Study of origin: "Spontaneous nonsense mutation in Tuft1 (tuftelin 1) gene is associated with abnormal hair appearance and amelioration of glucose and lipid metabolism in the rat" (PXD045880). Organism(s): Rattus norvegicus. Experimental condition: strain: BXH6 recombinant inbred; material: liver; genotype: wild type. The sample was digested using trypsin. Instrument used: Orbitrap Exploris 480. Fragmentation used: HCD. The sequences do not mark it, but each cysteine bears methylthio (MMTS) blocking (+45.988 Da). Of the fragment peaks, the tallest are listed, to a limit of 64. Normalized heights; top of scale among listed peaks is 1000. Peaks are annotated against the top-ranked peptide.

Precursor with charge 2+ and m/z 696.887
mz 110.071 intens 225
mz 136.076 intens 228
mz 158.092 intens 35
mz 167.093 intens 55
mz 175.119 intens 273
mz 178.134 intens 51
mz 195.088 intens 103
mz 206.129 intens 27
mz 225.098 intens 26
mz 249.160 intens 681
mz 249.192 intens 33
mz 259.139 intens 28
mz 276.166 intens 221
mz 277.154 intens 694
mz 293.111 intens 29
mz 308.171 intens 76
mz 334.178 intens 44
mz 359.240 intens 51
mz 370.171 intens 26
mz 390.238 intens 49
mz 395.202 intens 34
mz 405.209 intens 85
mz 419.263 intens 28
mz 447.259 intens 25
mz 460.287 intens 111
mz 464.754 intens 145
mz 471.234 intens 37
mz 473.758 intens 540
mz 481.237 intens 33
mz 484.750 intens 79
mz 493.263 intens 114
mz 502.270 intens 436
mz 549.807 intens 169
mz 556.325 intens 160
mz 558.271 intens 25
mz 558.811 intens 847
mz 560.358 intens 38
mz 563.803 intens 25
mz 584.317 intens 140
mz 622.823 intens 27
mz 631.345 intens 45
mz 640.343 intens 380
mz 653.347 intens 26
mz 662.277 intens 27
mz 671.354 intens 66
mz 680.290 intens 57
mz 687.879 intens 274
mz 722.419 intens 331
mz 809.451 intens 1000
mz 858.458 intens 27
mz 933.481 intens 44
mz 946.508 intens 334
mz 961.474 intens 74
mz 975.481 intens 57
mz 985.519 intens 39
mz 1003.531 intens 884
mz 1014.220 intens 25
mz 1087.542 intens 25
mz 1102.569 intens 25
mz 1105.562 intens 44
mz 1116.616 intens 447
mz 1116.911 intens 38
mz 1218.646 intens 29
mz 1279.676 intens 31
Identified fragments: [(175.119, "y_1"), (359.240, "y_3"), (460.287, "y_4"), (722.419, "y_6"), (809.451, "y_7"), (946.508, "y_8"), (473.758, "y_8++"), (1003.531, "y_9"), (502.270, "y_9++"), (1116.616, "y_10"), (558.811, "y_10++"), (1279.676, "y_11"), (640.343, "y_11++"), (277.154, "b_2"), (390.238, "b_3"), (447.259, "b_4"), (584.317, "b_5"), (671.354, "b_6"), (933.481, "b_8"), (1105.562, "b_10"), (1218.646, "b_11"), (158.092, "y_1-NH3"), (464.754, "y_8-H2O++"), (985.519, "y_9-H2O"), (493.263, "y_9-H2O++"), (549.807, "y_10-H2O++"), (249.160, "a_2"), (419.263, "a_4"), (556.325, "a_5"), (687.879, "p-H2O++"), (167.093, "int. GH-CO"), (195.088, "int. GH"), (225.098, "int. HS"), (308.171, "int. LGH"), (334.178, "int. YLG"), (395.202, "int. LGHS"), (471.234, "int. YLGH"), (110.071, "immonium H"), (136.076, "immonium Y")]
Best hit: LYLGHSYVTAIR
ID confidence: 0.99
Mods: none
Calculated monoisotopic mass: 1391.7561 Da
Cleavages seen: 10 of 11
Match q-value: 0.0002
Neutral mass: 1391.759 Da